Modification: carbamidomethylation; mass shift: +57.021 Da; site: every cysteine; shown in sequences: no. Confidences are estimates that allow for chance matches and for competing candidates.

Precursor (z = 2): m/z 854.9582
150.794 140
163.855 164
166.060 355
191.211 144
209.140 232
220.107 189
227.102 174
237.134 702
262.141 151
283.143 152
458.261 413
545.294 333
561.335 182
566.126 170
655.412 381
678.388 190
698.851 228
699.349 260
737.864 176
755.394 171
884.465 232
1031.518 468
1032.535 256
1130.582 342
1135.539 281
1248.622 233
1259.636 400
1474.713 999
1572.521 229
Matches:
* KAIHEVFEVGVTSHR	good, 90%
Mods: none
Chemical formula: C76H121N23O22
Observed mass: 1707.902 Da
Order taken from the database: K1-A2, E8-R15
Annotation: 678.39 = b6; 698.85 = y12++; 699.35 = y12++ isotope; 755.39 = y13++; 884.47 = y8; 1031.52 = y9; 1130.58 = y10; 1259.64 = y11

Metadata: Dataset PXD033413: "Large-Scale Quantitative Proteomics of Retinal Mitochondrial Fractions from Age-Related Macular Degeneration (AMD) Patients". The sample originates from Homo sapiens. The sample: material: retinal pigment epithelium, organelle-enriched fraction; clinical group: early AMD (Minnesota Grading System stage 2). The digestion used trypsin. Tandem mass spectra were obtained on Orbitrap Fusion Lumos.